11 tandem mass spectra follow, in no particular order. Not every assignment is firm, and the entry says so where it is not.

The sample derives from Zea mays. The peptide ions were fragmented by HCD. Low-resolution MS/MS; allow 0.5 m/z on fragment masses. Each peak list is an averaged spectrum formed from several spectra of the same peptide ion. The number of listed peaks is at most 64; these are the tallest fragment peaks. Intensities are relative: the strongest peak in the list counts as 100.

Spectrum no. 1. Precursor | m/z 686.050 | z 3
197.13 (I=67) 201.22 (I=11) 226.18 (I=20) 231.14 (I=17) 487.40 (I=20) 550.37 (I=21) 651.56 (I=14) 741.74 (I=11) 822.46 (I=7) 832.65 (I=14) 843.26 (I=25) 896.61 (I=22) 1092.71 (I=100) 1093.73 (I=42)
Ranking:
1. EIETLYSKPVVFYLLNK, 90%
Ions assigned:
487.40 y4
896.61 y7
1092.71 y9
843.26 y14(2+)
226.18 b2-NH3
1093.73 y9 13C

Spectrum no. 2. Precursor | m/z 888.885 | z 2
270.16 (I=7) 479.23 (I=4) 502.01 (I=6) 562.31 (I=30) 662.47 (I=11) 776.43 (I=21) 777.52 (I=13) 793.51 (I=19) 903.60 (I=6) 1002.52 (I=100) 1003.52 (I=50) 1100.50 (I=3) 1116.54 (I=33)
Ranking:
1. EASTSGQNPEDVADNSR, 90%
Ions assigned:
562.31 y5
776.43 y7
1002.52 y9
502.01 y9(2+)
1116.54 y10
270.16 b3-H2O
777.52 y7 13C
1003.52 y9 13C

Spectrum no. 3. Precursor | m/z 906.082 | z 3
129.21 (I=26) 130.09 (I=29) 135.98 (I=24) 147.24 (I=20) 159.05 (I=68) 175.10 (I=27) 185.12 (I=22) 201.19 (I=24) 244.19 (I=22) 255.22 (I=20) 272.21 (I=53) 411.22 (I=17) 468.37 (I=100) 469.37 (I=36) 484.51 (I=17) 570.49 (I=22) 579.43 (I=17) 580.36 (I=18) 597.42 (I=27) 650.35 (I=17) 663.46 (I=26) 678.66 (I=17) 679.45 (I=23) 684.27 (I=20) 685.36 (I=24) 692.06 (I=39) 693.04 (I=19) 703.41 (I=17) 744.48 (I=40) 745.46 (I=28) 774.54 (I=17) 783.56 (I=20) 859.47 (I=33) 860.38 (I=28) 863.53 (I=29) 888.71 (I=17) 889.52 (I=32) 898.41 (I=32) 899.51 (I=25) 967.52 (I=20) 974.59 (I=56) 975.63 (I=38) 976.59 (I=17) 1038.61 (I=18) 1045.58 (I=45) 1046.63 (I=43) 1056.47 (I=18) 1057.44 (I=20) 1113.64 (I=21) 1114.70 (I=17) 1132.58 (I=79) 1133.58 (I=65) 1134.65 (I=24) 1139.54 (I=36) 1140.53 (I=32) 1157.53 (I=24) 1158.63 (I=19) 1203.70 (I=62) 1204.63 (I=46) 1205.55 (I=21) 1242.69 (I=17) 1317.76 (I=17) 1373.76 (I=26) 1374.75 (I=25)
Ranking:
1. C(+57.02)LHSGEVDSATWGLASADDFEPVPR, 99%
Ions assigned:
175.10 y1
272.21 y2
468.37 y4
597.42 y5
744.48 y6
859.47 y7
974.59 y8
1045.58 y9
1132.58 y10
1203.70 y11
1373.76 y13
411.22 b3
684.27 b6
783.56 b7
898.41 b8
1056.47 b10
1157.53 b11
255.22 y2-NH3
580.36 y5-NH3
1139.54 b11-H2O
663.46 b12-H2O(2+)
692.06 b13-H2O(2+)
579.43 y5-H2O or b11(2+)
967.52 y18(2+) or b9-H2O
159.05 W immonium
469.37 y4 13C
975.63 y8 13C
1133.58 y10 13C
1140.53 b11-H2O 13C
1158.63 b11 13C
1204.63 y11 13C
1374.75 y13 13C

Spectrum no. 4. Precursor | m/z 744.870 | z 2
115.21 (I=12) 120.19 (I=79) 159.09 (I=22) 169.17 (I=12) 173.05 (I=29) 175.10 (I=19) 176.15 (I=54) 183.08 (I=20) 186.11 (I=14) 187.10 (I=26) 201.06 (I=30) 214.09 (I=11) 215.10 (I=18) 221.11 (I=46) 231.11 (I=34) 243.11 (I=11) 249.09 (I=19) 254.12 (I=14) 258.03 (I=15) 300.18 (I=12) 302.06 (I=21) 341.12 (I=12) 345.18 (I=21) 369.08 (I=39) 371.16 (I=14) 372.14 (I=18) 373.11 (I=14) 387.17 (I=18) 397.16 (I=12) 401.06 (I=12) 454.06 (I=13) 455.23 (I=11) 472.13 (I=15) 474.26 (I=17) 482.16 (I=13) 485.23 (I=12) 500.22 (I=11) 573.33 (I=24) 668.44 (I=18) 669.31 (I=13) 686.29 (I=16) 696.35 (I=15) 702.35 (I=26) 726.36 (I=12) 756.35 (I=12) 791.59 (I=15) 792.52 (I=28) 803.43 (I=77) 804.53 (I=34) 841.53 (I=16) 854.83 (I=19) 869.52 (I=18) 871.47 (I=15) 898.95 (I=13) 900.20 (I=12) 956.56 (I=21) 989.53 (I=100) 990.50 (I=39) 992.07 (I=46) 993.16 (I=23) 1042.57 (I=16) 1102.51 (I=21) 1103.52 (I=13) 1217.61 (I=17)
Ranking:
1. EAADLWTEVEGLR, 99%
Ions assigned:
175.10 y1
345.18 y3
474.26 y4
573.33 y5
702.35 y6
803.43 y7
989.53 y8
1102.51 y9
1217.61 y10
201.06 b2
387.17 b4
500.22 b5
686.29 b6
183.08 b2-H2O
254.12 b3-H2O
369.08 b4-H2O
482.16 b5-H2O
173.05 a2
472.13 a5
159.09 W immonium
804.53 y7 13C
990.50 y8 13C
1103.52 y9 13C

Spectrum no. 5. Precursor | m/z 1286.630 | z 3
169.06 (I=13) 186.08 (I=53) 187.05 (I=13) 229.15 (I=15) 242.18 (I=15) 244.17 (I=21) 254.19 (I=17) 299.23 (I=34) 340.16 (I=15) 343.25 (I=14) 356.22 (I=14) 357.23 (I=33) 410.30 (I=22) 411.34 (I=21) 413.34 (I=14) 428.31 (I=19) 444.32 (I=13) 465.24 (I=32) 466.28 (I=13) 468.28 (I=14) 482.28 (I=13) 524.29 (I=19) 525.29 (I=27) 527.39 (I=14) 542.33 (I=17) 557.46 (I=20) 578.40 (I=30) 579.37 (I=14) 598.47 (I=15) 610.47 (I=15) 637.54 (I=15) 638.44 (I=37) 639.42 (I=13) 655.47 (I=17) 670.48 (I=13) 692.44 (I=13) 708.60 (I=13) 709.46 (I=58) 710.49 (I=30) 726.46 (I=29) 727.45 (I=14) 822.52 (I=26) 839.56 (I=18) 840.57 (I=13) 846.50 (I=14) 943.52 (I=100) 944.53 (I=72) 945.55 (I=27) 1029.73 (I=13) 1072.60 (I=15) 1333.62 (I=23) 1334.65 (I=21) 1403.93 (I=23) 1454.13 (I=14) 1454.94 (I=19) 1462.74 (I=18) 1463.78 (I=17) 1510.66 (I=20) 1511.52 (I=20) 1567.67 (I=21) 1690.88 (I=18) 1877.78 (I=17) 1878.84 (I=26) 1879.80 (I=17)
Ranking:
1. ANLQDLAILTGGEVITEELGMNLENFEPHMLGTC(+57.02)K, 99%
Ions assigned:
465.24 y4
578.40 y5
709.46 y6
846.50 y7
943.52 y8
1072.60 y9
610.47 y10(2+)
1333.62 y11
1462.74 y12
1877.78 y16
1454.13 y26(2+)
1510.66 y27(2+)
186.08 b2
299.23 b3
542.33 b5
655.47 b6
726.46 b7
839.56 b8
527.39 b10(2+)
692.44 y6-NH3
169.06 b2-NH3
410.30 b4-NH3
524.29 b5-H2O
525.29 b5-NH3
638.44 b6-NH3
822.52 b8-NH3
466.28 y4 13C
579.37 y5 13C
639.42 b6-NH3 13C
710.49 y6 13C
727.45 b7 13C
944.53 y8 13C
1334.65 y11 13C
1463.78 y12 13C

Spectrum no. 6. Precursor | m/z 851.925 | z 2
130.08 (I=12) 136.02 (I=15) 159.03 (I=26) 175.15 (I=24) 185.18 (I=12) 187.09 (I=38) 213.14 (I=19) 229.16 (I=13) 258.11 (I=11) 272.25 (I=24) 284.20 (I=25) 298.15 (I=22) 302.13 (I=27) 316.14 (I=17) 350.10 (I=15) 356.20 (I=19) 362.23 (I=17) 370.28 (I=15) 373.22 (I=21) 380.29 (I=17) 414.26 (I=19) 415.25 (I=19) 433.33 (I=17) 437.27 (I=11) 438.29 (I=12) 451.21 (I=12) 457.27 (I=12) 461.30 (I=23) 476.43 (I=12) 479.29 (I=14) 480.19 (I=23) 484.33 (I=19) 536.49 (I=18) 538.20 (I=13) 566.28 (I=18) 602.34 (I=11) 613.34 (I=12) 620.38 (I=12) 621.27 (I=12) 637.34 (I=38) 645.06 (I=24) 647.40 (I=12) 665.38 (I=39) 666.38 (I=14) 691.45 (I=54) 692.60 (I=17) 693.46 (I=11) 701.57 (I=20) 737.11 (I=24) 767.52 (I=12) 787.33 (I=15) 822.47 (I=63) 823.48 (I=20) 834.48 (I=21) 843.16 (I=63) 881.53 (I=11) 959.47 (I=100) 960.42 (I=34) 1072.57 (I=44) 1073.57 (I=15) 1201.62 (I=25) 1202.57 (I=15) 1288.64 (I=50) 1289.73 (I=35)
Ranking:
1. ETALSELHMSQTSIR, 99%
Ions assigned:
175.15 y1
476.43 y4
691.45 y6
822.47 y7
959.47 y8
1072.57 y9
1201.62 y10
1288.64 y11
645.06 y11(2+)
701.57 y12(2+)
737.11 y13(2+)
302.13 b3
415.25 b4
881.53 b8
213.14 b2-H2O
284.20 b3-H2O
484.33 b5-H2O
613.34 b6-H2O
843.16 p-H2O(2+)
692.60 y6 13C
823.48 y7 13C
960.42 y8 13C
1073.57 y9 13C
1202.57 y10 13C
1289.73 y11 13C

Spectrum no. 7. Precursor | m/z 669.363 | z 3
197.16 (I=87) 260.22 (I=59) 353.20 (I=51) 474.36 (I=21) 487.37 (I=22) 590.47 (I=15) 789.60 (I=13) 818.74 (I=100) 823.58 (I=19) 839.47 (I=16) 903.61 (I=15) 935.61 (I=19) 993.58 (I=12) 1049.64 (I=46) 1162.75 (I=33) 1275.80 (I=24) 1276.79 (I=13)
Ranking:
1. ELQTMQLLDHPNVVQLK, 90%
Ions assigned:
260.22 y2
487.37 y4
1049.64 y9
1162.75 y10
1275.80 y11
818.74 y14(2+)
353.20 b3-H2O
1276.79 y11 13C

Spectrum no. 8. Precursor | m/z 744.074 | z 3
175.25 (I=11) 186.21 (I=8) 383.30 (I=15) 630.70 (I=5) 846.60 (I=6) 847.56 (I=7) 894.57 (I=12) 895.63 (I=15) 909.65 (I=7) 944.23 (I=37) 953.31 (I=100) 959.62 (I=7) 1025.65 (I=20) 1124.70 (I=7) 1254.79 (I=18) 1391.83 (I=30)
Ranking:
1. DPIPTTTIHTSSLHLLASPTK, 60%
Ions assigned:
1254.79 y12
1391.83 y13
953.31 y18(2+)
895.63 y17-H2O(2+)
959.62 b9-NH3

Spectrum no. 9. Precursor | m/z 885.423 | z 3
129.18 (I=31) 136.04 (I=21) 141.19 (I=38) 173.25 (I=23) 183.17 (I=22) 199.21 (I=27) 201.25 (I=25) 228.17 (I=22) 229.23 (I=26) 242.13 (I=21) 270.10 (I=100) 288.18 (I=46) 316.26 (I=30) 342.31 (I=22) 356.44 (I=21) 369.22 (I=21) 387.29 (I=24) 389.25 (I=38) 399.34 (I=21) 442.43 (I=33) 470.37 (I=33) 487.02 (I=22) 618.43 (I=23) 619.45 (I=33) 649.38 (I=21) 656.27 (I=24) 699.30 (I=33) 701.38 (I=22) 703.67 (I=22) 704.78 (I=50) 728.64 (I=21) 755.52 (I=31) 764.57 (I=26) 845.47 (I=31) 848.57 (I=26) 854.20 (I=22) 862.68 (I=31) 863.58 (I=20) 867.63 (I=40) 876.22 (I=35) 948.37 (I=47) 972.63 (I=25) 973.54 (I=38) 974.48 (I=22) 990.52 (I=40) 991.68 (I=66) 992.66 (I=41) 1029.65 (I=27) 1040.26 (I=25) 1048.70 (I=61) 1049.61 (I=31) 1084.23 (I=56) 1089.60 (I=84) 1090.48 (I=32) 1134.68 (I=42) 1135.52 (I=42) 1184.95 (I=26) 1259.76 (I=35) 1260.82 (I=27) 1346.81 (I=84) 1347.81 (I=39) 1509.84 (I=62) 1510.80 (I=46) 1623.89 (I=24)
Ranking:
1. ASEVTANSGSGAIYSGIVQQDDDNKK, 99%
Ions assigned:
389.25 y3
619.45 y5
990.52 y8
1089.60 y9
1259.76 y11
1346.81 y12
1509.84 y13
755.52 y13(2+)
876.22 y16(2+)
948.37 y18(2+)
991.68 y19(2+)
1048.70 y20(2+)
1084.23 y21(2+)
1134.68 y22(2+)
288.18 b3
387.29 b4
129.18 y1-H2O
845.47 y7-NH3
973.54 y8-NH3
141.19 b2-H2O
369.22 b4-H2O
656.27 b7-NH3
136.04 Y immonium
974.48 y8-NH3 13C
1090.48 y9 13C
1260.82 y11 13C
1347.81 y12 13C
1510.80 y13 13C

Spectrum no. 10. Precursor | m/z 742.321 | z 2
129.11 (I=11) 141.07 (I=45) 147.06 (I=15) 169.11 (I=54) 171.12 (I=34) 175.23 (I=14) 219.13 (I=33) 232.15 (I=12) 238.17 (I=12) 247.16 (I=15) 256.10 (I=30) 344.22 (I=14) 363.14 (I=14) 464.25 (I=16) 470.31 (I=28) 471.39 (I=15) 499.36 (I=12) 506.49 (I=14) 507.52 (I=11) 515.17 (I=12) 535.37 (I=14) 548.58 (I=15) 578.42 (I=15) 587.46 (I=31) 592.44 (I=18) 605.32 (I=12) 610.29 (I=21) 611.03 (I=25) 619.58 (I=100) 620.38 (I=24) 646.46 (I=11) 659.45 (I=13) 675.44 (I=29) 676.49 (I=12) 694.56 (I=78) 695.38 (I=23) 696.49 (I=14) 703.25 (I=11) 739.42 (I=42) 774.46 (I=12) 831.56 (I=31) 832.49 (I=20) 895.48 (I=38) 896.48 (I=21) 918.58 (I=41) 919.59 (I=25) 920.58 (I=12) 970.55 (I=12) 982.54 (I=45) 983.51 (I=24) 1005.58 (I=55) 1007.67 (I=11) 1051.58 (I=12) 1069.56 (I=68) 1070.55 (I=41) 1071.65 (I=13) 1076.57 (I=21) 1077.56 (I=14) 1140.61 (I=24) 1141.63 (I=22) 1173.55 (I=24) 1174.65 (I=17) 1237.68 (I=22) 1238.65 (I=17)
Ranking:
1. DMPASSGVM(+15.99)QTMGR, 99%
Ions assigned:
175.23 y1
232.15 y2
363.14 y3
464.25 y4
592.44 y5
739.42 y6
895.48 y8
982.54 y9
1069.56 y10
535.37 y10(2+)
1140.61 y11
1237.68 y12
619.58 y12(2+)
247.16 b2
344.22 b3
646.46 b7
1051.58 y10-H2O
219.13 a2
896.48 y8 13C
983.51 y9 13C
1070.55 y10 13C
1141.63 y11 13C
1238.65 y12 13C

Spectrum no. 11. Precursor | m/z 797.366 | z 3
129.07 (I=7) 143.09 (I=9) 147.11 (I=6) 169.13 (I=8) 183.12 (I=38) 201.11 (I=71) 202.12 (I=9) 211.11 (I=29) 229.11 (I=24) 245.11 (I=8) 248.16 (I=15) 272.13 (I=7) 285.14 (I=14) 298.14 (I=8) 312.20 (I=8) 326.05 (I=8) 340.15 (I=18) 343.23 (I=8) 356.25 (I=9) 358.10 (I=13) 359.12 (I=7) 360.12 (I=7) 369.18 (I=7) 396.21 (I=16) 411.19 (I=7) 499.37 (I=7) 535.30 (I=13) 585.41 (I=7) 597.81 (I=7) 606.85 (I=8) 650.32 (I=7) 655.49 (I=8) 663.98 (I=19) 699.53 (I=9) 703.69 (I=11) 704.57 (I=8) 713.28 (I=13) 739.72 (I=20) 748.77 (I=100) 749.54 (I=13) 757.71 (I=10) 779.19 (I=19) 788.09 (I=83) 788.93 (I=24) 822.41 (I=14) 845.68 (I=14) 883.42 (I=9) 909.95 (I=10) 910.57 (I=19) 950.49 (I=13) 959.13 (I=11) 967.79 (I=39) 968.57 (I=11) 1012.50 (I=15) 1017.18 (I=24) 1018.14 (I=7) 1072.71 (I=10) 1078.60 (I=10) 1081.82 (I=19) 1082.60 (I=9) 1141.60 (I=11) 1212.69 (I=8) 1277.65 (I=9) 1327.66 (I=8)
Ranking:
1. EVEVDEDPAEAQKKGDDSAETK, 99%
Ions assigned:
147.11 y1
248.16 y2
535.30 y5
650.32 y6
822.41 y8
950.49 y9
1078.60 y10
1277.65 y12
703.69 y13(2+)
739.72 y14(2+)
788.09 y15(2+)
845.68 y16(2+)
909.95 y17(2+)
967.79 y18(2+)
1017.18 y19(2+)
1081.82 y20(2+)
229.11 b2
358.10 b3
748.77 b21(3+)
129.07 y1-H2O
211.11 b2-H2O
340.15 b3-H2O
201.11 a2